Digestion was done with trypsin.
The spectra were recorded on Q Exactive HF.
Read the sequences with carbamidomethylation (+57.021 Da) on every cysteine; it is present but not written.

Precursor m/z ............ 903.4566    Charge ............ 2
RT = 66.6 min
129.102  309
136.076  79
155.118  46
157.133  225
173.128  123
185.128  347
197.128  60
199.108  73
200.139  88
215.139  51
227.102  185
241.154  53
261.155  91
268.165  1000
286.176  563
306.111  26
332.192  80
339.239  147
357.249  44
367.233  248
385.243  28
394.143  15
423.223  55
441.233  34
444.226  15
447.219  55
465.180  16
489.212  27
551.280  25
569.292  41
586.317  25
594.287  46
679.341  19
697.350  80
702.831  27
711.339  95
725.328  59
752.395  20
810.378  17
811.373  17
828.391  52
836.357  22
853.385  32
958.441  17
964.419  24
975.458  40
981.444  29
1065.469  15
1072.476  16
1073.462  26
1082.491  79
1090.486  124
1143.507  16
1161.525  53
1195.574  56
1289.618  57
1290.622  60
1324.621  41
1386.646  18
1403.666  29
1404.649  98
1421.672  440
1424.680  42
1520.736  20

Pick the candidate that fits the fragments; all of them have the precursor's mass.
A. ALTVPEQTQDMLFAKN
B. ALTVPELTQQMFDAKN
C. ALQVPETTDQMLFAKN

Select B (ALTVPELTQQMFDAKN). The number of matched b and y ions is 10 for A, 16 for B and 3 for C.

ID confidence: 0.99
Peak identities:
- 157.133: a2
- 185.128: b2
- 197.128: internal-VP
- 199.108: internal-PE-CO
- 200.139: internal-AK
- 215.139: internal-LT
- 227.102: internal-PE
- 261.155: y2
- 268.165: b3-H2O
- 286.176: b3
- 332.192: y3
- 357.249: a4
- 367.233: b4-H2O
- 385.243: b4
- 394.143: internal-MFD
- 441.233: internal-PELT
- 447.219: y4
- 465.180: internal-MFDA
- 489.212: internal-TQQM
- 569.292: internal-PELTQ
- 594.287: y5
- 697.350: internal-PELTQQ
- 702.831: y12-NH3^2
- 711.339: y12^2
- 725.328: y6
- 836.357: y7-NH3
- 853.385: y7
- 964.419: y8-NH3
- 981.444: y8
- 1065.469: y9-NH3
- 1082.491: y9
- 1195.574: y10
- 1324.621: y11
- 1403.666: y12-H2O
- 1404.649: y12-NH3
- 1421.672: y12
- 1520.736: y13